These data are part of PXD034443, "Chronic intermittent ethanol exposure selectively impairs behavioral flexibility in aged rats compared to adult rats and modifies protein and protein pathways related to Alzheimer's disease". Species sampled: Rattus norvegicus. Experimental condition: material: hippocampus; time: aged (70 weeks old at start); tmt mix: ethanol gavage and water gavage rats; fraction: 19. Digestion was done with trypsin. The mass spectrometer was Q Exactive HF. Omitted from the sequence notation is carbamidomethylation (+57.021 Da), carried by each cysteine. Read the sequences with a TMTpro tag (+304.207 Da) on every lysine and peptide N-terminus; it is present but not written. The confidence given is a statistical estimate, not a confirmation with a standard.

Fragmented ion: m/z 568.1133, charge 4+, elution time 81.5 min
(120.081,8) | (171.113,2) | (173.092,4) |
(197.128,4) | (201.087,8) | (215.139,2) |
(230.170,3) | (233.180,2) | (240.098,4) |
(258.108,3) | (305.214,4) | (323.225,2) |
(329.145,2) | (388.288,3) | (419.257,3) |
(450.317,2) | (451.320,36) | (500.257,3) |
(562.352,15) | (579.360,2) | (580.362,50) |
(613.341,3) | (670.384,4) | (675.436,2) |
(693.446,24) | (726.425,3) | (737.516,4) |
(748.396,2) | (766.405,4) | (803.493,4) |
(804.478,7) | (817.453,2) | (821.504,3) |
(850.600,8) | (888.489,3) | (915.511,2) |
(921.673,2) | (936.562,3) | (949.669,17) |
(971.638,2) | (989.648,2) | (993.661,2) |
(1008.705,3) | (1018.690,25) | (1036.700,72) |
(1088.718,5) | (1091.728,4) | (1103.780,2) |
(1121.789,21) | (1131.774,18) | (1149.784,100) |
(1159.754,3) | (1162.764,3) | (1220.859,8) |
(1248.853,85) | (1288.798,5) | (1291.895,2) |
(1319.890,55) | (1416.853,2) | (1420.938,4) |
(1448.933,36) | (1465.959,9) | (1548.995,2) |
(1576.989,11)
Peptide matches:
#1 KLVSIVAEQLEK, high
Modified residues: only the fixed ones
Monoisotopic mass: 2268.4239 Da
Precursor mass error: +0.1 ppm
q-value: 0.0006
Source protein: UDP-N-acetylglucosamine--peptide N-acetylglucosaminyltransferase 110 kDa subunit (Ogt, P56558)
Species: Rattus norvegicus
Precursor neutral mass: 2268.424 Da
Identified fragments:
VA internal: 171.113
AE-CO internal: 173.092
AE internal: 201.087
EQ-H2O internal: 240.098
EQ internal: 258.108
cleaved tag: 305.214
AEQ internal: 329.145
y1: 451.320
y2-H2O: 562.352
y2: 580.362
y3-H2O: 675.436
y3: 693.446
b1: 737.516
y4-H2O: 803.493
y4-NH3: 804.478
y4: 821.504
b2: 850.600
a3: 921.673
b3: 949.669
a4: 1008.705
b4-H2O: 1018.690
b4: 1036.700
a5: 1121.789
b5-H2O: 1131.774
b5: 1149.784
a6: 1220.859
b6: 1248.853
a7: 1291.895
b7: 1319.890
a8: 1420.938
b8: 1448.933
a9: 1548.995
b9: 1576.989
Further peaks fit a co-eluting peptide: SSWTPLLLGNPGR/3 at m/z 567.99, with y5 500.257, y6 613.341, y7 726.425, b4 766.405, y9 936.562